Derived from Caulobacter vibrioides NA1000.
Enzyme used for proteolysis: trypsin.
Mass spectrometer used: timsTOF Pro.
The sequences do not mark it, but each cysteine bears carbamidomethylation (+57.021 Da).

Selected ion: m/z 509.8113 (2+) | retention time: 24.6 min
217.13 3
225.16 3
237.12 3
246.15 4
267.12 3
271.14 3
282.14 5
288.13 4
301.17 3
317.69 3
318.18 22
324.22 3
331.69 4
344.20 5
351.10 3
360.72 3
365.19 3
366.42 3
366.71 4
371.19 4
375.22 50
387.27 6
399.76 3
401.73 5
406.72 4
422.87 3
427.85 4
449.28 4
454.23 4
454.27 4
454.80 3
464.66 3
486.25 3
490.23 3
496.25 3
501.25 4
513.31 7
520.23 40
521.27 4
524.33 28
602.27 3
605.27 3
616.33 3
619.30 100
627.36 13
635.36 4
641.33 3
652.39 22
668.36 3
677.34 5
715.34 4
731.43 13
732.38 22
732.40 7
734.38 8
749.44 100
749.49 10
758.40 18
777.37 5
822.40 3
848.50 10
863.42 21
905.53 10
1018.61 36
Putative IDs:
- LGVPQHVLR (confidence 99%)
PTMs: none
Molecular formula: C46H79N15O11
Theoretical neutral mass: 1017.6083 Da
Matched intensity: 44%
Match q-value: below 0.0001
Protein's organism: Caulobacter vibrioides
Precursor neutral mass: 1017.608 Da
Cleavage: one end was not made by the enzyme
What each peak is:
- y3, 387.27
- y4, 524.33
- y5, 652.39
- y6, 749.44
- y6(2+), 375.22
- y7, 848.50
- y8, 905.53
- b7, 731.43
- y5-NH3, 635.36
- y5-NH3(2+), 318.18
- y6-NH3(2+), 366.71
- precursor, 1018.61
- int. QHV, 365.19